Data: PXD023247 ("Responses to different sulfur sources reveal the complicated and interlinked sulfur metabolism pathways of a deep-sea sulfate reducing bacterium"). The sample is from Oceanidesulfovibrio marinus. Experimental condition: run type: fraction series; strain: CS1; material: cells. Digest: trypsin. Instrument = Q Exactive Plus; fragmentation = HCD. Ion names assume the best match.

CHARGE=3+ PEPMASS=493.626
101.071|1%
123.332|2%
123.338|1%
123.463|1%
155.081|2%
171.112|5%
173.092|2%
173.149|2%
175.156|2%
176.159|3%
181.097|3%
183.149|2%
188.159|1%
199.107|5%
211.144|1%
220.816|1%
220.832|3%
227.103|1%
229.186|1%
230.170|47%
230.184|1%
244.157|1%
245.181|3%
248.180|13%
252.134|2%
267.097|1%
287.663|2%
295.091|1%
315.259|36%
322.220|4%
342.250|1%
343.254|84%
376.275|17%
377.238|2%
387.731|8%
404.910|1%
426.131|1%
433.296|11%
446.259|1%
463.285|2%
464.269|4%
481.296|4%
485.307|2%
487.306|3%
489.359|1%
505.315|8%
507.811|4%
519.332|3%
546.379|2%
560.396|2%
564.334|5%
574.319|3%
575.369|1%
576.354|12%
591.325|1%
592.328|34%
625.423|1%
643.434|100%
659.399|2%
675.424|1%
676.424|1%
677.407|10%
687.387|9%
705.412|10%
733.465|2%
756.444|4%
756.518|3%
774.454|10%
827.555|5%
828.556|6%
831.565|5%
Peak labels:
y1 +K(+229.16): 376.275
y2 +E: 505.315
y3 +A: 576.354
y4 +T: 677.407
y5 +P: 774.454
y5 2+: 387.731
b1 +(+229.16)-F: 377.238
b2 +S: 464.269
b3 +Q: 592.328
b4 +I: 705.412
y2-H2O: 487.306
y2-H2O 2+: 244.157
y5-H2O: 756.444
b2-H2O: 446.259
b3-H2O: 574.319
a3: 564.334
imm. Q: 101.071
intact tag: 230.170
Proposed peptides:
1. (+229.16)-FSQIPTAEK(+229.16) (0.99)
Mods: a TMT 6/10/11-plex tag on the N-terminus and a TMT 6/10/11-plex tag on K9; Chemical formula: C62[13C]8H113N13[15N]2O19; Explained intensity: 33%; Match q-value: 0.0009; Protein match: Ribosomal silencing factor RsfS (rsfS, A0A6P1ZH61); Position in protein: 8-16; Taxon: Oceanidesulfovibrio marinus